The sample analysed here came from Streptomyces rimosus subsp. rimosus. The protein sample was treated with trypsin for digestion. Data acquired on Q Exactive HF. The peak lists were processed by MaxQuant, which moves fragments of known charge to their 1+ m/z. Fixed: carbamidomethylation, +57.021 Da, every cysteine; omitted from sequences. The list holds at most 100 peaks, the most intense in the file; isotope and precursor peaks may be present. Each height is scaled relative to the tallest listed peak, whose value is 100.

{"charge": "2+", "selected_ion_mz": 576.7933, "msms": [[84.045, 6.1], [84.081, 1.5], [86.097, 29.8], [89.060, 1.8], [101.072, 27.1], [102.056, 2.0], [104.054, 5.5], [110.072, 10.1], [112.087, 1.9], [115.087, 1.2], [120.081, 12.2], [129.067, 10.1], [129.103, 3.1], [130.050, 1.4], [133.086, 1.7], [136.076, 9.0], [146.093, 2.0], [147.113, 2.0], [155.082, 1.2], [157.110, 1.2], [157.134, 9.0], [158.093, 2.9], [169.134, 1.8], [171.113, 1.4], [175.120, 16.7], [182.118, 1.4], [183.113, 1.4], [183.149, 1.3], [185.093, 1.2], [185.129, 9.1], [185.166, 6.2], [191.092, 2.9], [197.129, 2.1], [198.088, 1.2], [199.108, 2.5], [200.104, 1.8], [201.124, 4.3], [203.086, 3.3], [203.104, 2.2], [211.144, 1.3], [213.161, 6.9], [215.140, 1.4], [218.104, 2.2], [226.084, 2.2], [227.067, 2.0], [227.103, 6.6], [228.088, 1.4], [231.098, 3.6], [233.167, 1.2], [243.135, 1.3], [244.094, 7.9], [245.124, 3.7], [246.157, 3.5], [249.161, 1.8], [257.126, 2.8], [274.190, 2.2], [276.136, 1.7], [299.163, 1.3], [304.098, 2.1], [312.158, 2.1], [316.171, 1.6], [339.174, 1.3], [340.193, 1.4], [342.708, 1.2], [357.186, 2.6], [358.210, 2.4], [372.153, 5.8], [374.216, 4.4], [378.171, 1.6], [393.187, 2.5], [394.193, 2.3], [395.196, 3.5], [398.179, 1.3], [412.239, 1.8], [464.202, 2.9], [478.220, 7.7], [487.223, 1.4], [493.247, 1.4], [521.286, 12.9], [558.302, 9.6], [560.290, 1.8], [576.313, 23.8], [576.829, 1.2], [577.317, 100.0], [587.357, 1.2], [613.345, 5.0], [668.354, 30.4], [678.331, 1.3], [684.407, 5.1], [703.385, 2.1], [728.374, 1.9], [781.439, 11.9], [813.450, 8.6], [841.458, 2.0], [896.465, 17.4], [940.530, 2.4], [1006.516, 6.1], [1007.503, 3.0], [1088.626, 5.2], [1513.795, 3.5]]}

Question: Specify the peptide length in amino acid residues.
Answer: A total of 10 residues.

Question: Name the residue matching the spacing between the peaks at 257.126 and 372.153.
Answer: The observed gap, 115.027, agrees with the residue mass of aspartate (D), 115.027.

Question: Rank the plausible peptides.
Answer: GAQDIFFQAR
Match confidence: 0.99

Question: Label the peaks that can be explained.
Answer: 84.05: Q-NH3 immonium, 86.10: L/I immonium, 101.07: a2, 112.09: R-NH3 immonium, 120.08: F immonium, 129.07: b2, 157.11: y1-H2O, 158.09: y1-NH3, 175.12: y1, 200.10: AQ internal, 244.09: QD internal, 246.16: y2, 257.13: b3, 276.14: FQ internal, 357.19: y3-NH3, 372.15: b4, 374.22: y3, 521.29: y4, 668.35: y5, 781.44: y6, 896.47: y7, 1006.52: y8-H2O, 1007.50: y8-NH3